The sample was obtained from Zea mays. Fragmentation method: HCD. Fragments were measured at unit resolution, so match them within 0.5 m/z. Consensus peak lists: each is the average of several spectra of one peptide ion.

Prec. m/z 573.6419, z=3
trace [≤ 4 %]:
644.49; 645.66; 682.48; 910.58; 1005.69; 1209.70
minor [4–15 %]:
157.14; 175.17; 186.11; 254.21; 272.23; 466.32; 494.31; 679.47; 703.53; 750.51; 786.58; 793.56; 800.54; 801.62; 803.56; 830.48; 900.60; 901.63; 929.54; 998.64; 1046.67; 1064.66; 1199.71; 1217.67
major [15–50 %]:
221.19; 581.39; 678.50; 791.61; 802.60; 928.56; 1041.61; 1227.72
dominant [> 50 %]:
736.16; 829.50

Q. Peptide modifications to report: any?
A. Nope.

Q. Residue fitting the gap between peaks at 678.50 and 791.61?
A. The gap is 113.11, which matches leucine or isoleucine (L/I), residue mass 113.08.

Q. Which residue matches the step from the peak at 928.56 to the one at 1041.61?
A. Gap of 113.05 observed, consistent with residue mass 113.08 for leucine or isoleucine (L/I).

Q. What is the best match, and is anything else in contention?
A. FTPRPDDVILASYPK
Certainty: 99%

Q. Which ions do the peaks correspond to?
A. y13 2+ (736.16), b7 (829.50), b8 (928.56), y6 (678.50), a2 (221.19), b9 (1041.61), b5-H2O (581.39), y7 (791.61), b7 isotope (830.48), y4 (494.31), y11-H2O (1199.71), b8 isotope (929.54), y6 isotope (679.47), a8 (900.60), y14 2+ (786.58), y11 (1217.67), b8-H2O (910.58), y9 (1005.69)

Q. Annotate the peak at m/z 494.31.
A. m/z 494.31: y4, the last 4 residues (SYPK), charge 1+.

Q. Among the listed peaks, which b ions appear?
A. b7, b8 and b9.

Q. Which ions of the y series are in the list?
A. y4, y6, y7, y9, y11, y13 and y14.